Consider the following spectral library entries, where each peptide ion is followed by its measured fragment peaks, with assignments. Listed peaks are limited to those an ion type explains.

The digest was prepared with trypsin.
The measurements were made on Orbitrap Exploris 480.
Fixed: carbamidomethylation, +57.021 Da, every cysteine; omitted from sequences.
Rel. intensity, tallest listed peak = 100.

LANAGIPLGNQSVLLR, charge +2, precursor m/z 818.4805
175.119 (2) <y1>
243.109 (3) <internal-NAG>
299.172 (3) <b3>
356.193 (2) <internal-NAGI>
382.208 (3) <internal-PLGN>
410.203 (5) <b5-NH3>
427.230 (4) <b5>
523.288 (4) <b6-NH3>
886.510 (5) <y8>
999.596 (2) <y9>
1079.627 (3) <y10-NH3>
1096.647 (100) <y10>
1209.735 (3) <y11>
1266.756 (7) <y12>
1337.789 (3) <y13>
Confidence in the match: 99%

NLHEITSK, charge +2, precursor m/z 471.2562
110.071 (29) <imm(H)>
129.102 (100) <y1-H2O>
130.086 (16) <y1-NH3>
147.113 (20) <y1>
200.139 (16) <a2>
211.108 (3) <b2-NH3>
228.134 (4) <b2>
234.145 (5) <y2>
335.193 (4) <y3>
365.193 (14) <b3>
380.192 (4) <internal-LHE>
448.275 (5) <y4>
494.234 (5) <b4>
577.318 (10) <y5>
714.377 (51) <y6>
827.458 (5) <y7>
941.505 (9) <precursor>
Confidence in the match: 99%

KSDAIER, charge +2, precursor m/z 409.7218
157.108 (2) <y1-H2O>
158.092 (3) <y1-NH3>
175.119 (21) <y1>
199.108 (2) <b2-NH3>
274.104 (4) <internal-SDA>
287.136 (3) <y2-NH3>
304.161 (2) <y2>
387.189 (1) <internal-SDAI>
400.717 (4) <precursor-H2O 2+>
417.244 (3) <y3>
488.282 (29) <y4>
603.310 (28) <y5>
672.331 (4) <y6-H2O>
690.341 (100) <y6>
818.436 (24) <precursor>
Confidence in the match: 99%

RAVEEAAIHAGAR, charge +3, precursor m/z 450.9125
110.071 (48) <imm(H)>
112.087 (4) <imm(R-NH3)>
157.108 (3) <y1-H2O>
158.092 (6) <y1-NH3>
175.119 (55) <y1>
181.108 (2) <internal-HA-CO>
209.103 (5) <internal-HA>
251.150 (4) <internal-IH>
286.151 (2) <y3-NH3>
303.178 (12) <y3>
322.187 (2) <internal-AIH>
348.200 (2) <y7 2+>
357.188 (3) <y4-NH3>
374.214 (42) <y4>
456.257 (8) <b4>
494.247 (3) <y5-NH3>
511.273 (100) <y5>
557.300 (4) <a5>
585.298 (23) <b5>
624.357 (18) <y6>
628.342 (5) <a6>
639.310 (2) <b6-NH3>
656.335 (32) <b6>
695.395 (7) <y7>
699.376 (21) <a7>
710.347 (4) <b7-NH3>
727.372 (68) <b7>
766.433 (2) <y8>
812.461 (31) <a8>
840.456 (38) <b8>
977.514 (7) <b9>
Confidence in the match: 99%

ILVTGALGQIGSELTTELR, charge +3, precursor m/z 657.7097
175.119 (10) <y1>
199.180 (32) <a2>
227.176 (34) <b2>
288.203 (12) <y2>
299.172 (7) <internal-LGQ>
518.293 (17) <y4>
555.351 (16) <b6>
619.341 (46) <y5>
668.435 (9) <b7>
732.424 (36) <y6>
853.516 (17) <b9>
861.467 (16) <y7>
948.498 (28) <y8>
987.510 (15) <y9-H2O>
1005.521 (100) <y9>
1100.595 (6) <y10-H2O>
1118.600 (23) <y10>
1303.685 (15) <y12>
Confidence in the match: 99%